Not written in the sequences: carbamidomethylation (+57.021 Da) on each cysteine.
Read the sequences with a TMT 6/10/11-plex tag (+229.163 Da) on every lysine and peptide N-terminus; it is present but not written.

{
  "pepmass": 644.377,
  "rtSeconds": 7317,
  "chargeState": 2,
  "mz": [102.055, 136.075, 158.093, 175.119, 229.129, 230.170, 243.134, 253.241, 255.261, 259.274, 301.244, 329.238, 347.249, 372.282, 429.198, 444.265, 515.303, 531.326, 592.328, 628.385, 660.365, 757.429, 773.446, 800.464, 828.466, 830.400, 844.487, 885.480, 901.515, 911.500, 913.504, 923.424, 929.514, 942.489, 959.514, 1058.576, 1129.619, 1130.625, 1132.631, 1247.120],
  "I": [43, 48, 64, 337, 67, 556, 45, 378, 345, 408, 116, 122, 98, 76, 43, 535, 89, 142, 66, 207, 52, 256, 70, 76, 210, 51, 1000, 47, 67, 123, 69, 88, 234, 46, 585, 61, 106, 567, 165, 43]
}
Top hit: VN[Deamidated]ALEATLAR (firm)
PTMs: deamidation on N2; Calculated mass: 1286.7397 Da; Share of listed intensity explained: 65%; Bond coverage: 8 of 9; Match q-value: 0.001; Source protein: Rootletin (MGAL_10B030738, A0A8B6DTX0); Position in protein: 1451-1460; Taxon: Mytilus galloprovincialis; Precursor neutral mass: 1286.739 Da; Order not shown by the fragments: L8-A9
Identified fragments: 102.055 = imm E, 158.093 = y1-NH3, 175.119 = y1, 229.129 = y2-NH3, 230.170 = cleaved tag, 243.134 = int. LE, 301.244 = a1, 329.238 = b1, 429.198 = int. N[Deamidated]ALE, 444.265 = b2, 515.303 = b3, 531.326 = y5, 628.385 = b4, 660.365 = y6, 757.429 = b5, 773.446 = y7, 828.466 = b6, 844.487 = y8, 901.515 = a7, 911.500 = b7-H2O, 929.514 = b7, 942.489 = y9-NH3, 959.514 = y9

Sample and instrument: Derived from Mytilus galloprovincialis. The sample: run type: fraction series; material: gills; mixed conditions: control, solvent control (acetone) and TDCPP 10 µg/L at 7 and 28 days; extract: high pH reversed-phase peptide fraction; fraction: fraction 3. Protease for the digest: trypsin. Measurements were performed with LTQ Orbitrap Elite as the instrument.